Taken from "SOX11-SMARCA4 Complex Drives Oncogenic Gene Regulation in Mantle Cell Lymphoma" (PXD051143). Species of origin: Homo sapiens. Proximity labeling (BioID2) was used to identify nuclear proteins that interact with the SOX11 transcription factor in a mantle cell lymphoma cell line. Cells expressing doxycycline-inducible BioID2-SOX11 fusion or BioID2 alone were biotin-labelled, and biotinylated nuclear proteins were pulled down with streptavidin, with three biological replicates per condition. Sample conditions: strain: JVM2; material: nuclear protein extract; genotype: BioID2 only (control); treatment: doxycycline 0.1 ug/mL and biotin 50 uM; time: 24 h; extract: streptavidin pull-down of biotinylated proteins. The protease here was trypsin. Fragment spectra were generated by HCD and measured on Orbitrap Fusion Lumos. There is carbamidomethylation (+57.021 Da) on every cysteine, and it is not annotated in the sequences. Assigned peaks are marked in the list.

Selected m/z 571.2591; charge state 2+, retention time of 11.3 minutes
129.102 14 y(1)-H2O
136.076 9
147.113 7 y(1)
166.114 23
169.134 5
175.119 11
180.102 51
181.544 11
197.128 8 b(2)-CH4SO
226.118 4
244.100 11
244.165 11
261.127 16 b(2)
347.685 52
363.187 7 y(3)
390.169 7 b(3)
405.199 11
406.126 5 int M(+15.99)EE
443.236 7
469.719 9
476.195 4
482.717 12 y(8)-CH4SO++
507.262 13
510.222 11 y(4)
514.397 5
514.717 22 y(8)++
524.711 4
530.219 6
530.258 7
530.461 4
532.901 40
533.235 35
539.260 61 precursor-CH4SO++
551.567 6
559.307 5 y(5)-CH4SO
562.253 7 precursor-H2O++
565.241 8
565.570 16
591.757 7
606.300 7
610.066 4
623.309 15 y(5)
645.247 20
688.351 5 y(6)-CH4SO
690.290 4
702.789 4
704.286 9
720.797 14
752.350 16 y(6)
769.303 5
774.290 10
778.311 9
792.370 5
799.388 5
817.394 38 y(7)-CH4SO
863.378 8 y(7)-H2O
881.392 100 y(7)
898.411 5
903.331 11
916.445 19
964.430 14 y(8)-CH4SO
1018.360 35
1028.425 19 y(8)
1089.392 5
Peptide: LM(+15.99)EEIM(+15.99)SEK
Certainty: 99%
Modifications: oxidation on M2 and oxidation on M6
Elemental formula: C46H80N10O19S2
Precursor error: -0.5 ppm
Intensity explained: 42%
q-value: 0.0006
From protein: Probable ATP-dependent RNA helicase DDX5 (DDX5, P17844)
Protein positions: 332-340
Taxon: Homo sapiens
Likely also present: DREEDEEDAYERR (3+, m/z 571.24): y(1) 175.119, b(4) 530.219, b(5) 645.247, b(6) 774.290, b(7) 903.331, b(8) 1018.360, b(9) 1089.392